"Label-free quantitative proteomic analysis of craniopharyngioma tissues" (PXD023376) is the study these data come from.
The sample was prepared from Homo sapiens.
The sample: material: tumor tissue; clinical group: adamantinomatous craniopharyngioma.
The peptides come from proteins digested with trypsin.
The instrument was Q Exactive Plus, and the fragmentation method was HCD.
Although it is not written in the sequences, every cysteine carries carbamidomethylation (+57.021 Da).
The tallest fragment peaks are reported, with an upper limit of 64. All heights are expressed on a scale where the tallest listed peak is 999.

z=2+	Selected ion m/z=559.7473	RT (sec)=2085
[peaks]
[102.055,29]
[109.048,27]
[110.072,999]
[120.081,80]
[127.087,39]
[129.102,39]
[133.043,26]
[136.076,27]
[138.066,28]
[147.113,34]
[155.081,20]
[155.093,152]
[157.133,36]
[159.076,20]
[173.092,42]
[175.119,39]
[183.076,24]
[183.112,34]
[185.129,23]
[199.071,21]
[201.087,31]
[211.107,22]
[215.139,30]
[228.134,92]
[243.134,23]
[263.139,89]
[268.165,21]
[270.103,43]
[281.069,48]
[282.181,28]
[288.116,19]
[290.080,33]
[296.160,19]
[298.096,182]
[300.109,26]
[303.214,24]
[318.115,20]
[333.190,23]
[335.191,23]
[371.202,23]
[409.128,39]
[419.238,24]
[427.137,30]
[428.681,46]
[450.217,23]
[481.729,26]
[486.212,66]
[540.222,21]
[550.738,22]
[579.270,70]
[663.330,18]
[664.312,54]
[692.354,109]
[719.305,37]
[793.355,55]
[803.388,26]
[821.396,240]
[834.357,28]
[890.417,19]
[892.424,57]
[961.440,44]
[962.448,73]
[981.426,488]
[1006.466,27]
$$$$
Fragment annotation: 263.14 is y2; 419.24 is y3; 579.27 is y4; 692.35 is y5; 821.40 is y6; 981.43 is y7; 298.10 is b2; 427.14 is b3; 540.22 is b4; 428.68 is b6^2; 803.39 is y6-18; 409.13 is b3-18; 270.10 is a2; 550.74 is precursor-18^2; 215.14 is internal EL-28; 243.13 is internal EL; 290.08 is internal CE; 102.06 is immonium E; 110.07 is immonium H; 120.08 is immonium F; 133.04 is immonium C(cam)
Candidate: HCELCRPF
Conf.: firm
Competing matches: none close
Molecular formula: C47H71N15O13S2; Theoretical neutral mass: 1117.4797 Da; Precursor error: +0.3 ppm; Explained intensity: 63%; Backbone bonds with an ion: 6 of 7; From protein: Laminin subunit beta-2 (LAMB2, P55268); Order not shown by the fragments: P7-F8